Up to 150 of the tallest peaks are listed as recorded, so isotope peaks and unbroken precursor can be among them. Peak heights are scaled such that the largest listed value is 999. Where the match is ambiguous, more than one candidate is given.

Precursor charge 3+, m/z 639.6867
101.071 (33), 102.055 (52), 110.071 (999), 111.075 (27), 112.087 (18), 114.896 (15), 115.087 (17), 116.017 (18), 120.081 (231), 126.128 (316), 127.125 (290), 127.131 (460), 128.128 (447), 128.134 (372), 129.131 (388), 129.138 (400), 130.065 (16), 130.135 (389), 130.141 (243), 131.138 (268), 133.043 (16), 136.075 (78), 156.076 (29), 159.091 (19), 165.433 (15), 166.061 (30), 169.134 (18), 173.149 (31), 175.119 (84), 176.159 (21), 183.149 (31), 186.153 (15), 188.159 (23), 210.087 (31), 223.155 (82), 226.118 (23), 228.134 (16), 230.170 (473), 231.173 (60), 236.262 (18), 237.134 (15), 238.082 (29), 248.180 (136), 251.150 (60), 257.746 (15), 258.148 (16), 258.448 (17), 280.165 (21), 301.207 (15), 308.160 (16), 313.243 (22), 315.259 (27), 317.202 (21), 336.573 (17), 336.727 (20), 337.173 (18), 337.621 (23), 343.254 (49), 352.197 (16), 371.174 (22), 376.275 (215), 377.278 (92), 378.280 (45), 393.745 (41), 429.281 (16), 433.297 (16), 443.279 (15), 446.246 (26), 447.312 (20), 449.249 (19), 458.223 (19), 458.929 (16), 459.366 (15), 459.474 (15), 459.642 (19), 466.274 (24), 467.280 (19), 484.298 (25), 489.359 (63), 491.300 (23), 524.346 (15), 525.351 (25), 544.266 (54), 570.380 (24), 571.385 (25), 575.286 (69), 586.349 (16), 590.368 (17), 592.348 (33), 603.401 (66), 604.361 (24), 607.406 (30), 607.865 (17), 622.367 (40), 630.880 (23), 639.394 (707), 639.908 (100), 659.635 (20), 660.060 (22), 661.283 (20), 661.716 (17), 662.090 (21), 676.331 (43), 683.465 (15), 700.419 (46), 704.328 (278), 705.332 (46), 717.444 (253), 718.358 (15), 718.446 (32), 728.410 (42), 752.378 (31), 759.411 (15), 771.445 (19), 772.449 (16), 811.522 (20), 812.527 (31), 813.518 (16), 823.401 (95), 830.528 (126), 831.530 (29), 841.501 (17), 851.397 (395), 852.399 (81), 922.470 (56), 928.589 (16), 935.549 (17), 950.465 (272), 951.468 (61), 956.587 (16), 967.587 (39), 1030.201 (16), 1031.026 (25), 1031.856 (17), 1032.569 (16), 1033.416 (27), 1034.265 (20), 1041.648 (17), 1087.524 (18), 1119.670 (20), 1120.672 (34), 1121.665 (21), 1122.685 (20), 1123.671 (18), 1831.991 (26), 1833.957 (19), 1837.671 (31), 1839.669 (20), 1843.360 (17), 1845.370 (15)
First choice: (tmt)-SEEEFVHINNK(tmt)L
Confidence in the match: secure
Next best: none
Molecular formula: C80[13C]8H139N19[15N]2O26
Theoretical neutral mass: 1916.0409 Da
Error: -1.4 ppm
Protein: Lysine--tRNA ligase (Kars1, Q99MN1)
Precursor neutral mass: 1916.038 Da
Specificity: one end was not made by the enzyme
Peak annotations: 489.36 is y2; 603.40 is y3; 717.44 is y4; 830.53 is y5; 967.59 is y6; 484.30 is y6 2+; 317.20 is b1; 446.25 is b2; 575.29 is b3; 704.33 is b4; 851.40 is b5; 950.47 is b6; 1087.52 is b7; 544.27 is b7 2+; 700.42 is y4-NH3; 676.33 is a4; 823.40 is a5; 922.47 is a6; 223.16 is HI-CO internal; 228.13 is IN internal; 237.13 is VH internal; 251.15 is HI internal; 586.35 is NNK(tmt) internal; 102.06 is immonium E; 110.07 is immonium H; 120.08 is immonium F; 230.17 is tag ion; 126.13 is reporter ion; 127.13 is reporter ion; 127.13 is reporter ion; 128.13 is reporter ion; 128.13 is reporter ion; 129.13 is reporter ion; 129.14 is reporter ion; 130.14 is reporter ion; 130.14 is reporter ion; 131.14 is reporter ion; 111.08 is immonium H 13C; 231.17 is tag ion 13C; 705.33 is b4 13C; 718.45 is y4 13C; 831.53 is y5 13C; 852.40 is b5 13C; 951.47 is b6 13C

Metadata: In terms of species, the sample is from Mus musculus. The sample: material: primary lung fibroblasts; tmt channels: control, hypoosmotic, hyperosmotic, low temperature, high temperature (duplicates) mixed in one run. The protease here was trypsin. How were the spectra acquired? On Q Exactive, using HCD.